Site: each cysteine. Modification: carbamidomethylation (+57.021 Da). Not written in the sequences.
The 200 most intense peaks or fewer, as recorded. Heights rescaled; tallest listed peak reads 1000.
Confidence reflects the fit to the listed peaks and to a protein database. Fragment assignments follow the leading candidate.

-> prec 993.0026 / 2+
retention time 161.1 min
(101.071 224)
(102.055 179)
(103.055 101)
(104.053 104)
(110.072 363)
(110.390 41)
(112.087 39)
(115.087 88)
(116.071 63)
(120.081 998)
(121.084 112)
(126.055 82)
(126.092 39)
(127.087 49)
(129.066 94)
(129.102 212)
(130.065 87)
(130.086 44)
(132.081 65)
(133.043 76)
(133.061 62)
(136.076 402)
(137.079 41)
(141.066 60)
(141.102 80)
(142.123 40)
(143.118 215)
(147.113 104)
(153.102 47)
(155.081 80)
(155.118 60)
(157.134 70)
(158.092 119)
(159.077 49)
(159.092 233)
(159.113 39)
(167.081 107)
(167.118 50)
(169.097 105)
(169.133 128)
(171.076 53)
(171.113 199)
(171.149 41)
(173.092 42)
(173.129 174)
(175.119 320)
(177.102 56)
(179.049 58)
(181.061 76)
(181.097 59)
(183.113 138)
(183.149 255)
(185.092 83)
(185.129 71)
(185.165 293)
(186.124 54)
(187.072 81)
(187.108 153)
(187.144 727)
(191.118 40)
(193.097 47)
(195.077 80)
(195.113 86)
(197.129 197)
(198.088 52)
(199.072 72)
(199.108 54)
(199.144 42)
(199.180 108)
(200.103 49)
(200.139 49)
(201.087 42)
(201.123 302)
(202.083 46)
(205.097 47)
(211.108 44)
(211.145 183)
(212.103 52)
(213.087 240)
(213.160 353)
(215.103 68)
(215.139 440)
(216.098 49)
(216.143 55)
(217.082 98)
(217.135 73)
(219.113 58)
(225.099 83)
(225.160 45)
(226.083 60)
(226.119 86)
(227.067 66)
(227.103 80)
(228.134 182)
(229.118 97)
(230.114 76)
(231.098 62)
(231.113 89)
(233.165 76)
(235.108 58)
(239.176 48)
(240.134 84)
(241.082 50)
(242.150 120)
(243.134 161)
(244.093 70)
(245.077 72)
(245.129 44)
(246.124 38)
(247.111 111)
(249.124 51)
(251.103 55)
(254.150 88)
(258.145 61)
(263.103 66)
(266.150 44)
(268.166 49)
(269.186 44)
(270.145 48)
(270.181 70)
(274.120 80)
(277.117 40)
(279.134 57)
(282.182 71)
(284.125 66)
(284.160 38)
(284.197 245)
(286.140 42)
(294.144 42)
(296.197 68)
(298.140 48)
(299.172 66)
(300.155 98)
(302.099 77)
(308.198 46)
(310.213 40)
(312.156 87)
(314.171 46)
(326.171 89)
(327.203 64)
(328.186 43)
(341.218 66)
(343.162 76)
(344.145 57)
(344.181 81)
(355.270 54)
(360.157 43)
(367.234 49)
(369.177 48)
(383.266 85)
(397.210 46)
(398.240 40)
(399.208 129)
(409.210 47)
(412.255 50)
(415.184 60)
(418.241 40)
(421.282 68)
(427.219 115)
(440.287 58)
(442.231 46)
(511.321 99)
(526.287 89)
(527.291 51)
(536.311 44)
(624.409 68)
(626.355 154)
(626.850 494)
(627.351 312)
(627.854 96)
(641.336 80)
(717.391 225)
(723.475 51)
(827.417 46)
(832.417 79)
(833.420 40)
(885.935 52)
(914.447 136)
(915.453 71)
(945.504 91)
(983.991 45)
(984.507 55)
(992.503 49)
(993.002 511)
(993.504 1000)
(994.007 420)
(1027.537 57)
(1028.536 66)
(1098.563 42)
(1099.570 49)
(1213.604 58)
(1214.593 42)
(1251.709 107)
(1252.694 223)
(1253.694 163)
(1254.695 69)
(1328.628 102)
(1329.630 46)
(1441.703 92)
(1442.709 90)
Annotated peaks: 175.119 [y1 +R], 399.208 [y3 +SH], 641.336 [y5 +LE], 827.417 [y6 +W], 914.447 [y7 +S], 1027.537 [y8 +I], 1098.563 [y9 +A], 1213.604 [y10 +D], 1328.628 [y11 +D], 1441.703 [y12 +L], 885.935 [y15^2+ +ETV], 215.139 [b2 +TI], 344.181 [b3 +E], 158.092 [y1-17], 197.129 [b2-18], 326.171 [b3-18], 427.219 [b4-18], 526.287 [b5-18], 187.144 [a2], 983.991 [precursor-18^2+], 993.002 [precursor^2+], 300.155 [internal DAI], 302.099 [internal DDA], 328.186 [internal VLD], 344.145 [internal LDD], 415.184 [internal LDDA], 102.055 [imm(E)], 110.072 [imm(H)], 112.087 [imm(R-17)], 159.092 [imm(W)], 216.143 [b2 isotope], 527.291 [b5-18 isotope], 915.453 [y7 isotope], 993.504 [precursor^2+ isotope], 994.007 [precursor^2+ 2nd isotope], 1028.536 [y8 isotope], 1099.570 [y9 isotope], 1329.630 [y11 isotope], 1442.709 [y12 isotope]
Interpretation: TIETVLDDAISWLESHR
Confidence in the match: high
Calculated monoisotopic mass: 1983.9902 Da
Error: +0.2 ppm
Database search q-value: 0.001
From protein: Endoplasmic reticulum chaperone BIP (Bm13661, A0A0H5S5G0)
Observed mass: 1983.991 Da

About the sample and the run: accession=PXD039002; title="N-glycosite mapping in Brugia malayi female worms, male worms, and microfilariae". This one is from Brugia malayi. Experimental condition: material: microfilariae; time: microfilariae; treatment: PNGase F deglycosylation in 18O water; extract: total tryptic peptides (no enrichment). Digest: trypsin. Instrument: Q Exactive; fragmentation: HCD.